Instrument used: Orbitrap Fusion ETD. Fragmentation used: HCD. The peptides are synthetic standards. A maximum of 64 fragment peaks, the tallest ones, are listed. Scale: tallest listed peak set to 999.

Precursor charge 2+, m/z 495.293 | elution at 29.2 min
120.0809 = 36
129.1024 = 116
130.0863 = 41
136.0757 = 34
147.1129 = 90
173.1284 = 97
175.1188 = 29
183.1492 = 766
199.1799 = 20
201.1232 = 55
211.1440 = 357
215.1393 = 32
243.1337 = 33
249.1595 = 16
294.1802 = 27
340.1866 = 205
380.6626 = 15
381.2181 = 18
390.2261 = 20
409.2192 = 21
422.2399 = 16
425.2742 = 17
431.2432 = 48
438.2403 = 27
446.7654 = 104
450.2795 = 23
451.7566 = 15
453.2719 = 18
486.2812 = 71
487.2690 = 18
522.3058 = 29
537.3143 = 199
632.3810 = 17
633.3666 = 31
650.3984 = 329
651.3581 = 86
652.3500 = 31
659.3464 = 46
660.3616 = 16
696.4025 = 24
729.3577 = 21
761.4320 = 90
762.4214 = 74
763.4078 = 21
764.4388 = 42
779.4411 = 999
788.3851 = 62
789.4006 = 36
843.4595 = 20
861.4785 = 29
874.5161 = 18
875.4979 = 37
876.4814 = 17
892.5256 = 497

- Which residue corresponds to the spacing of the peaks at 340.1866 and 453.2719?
  The step is 113.0853; leucine or isoleucine (L/I) has residue mass 113.0841 and matches it.

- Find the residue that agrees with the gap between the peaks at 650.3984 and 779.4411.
  Gap: 129.0427 | Match: glutamate (E) | Residue mass: 129.0426

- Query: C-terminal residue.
  It is lysine (K).

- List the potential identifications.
  PLEISRFK
Est. probability: 0.99

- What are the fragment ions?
  120.0809 imm. F, 129.1024 y1-H2O, 130.0863 y1-NH3, 147.1129 y1, 173.1284 int IS-CO, 183.1492 a2, 201.1232 int IS, 211.1440 b2, 215.1393 int LE-CO, 243.1337 int LE, 294.1802 y2, 340.1866 b3, 381.2181 y6-H2O(2+), 390.2261 y6(2+), 422.2399 b7(2+), 425.2742 a4, 446.7654 y7(2+), 450.2795 y3, 453.2719 b4, 537.3143 y4, 633.3666 y5-NH3, 650.3984 y5, 696.4025 b6, 761.4320 y6-H2O, 762.4214 y6-NH3, 779.4411 y6, 874.5161 y7-H2O, 875.4979 y7-NH3, 892.5256 y7

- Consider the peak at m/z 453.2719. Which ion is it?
  m/z 453.2719 is due to b4, that is, the first 4 residues (PLEI), charge 1+.

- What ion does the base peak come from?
  Peak at m/z 779.4411, assigned y6: the last 6 residues (EISRFK), charge 1+.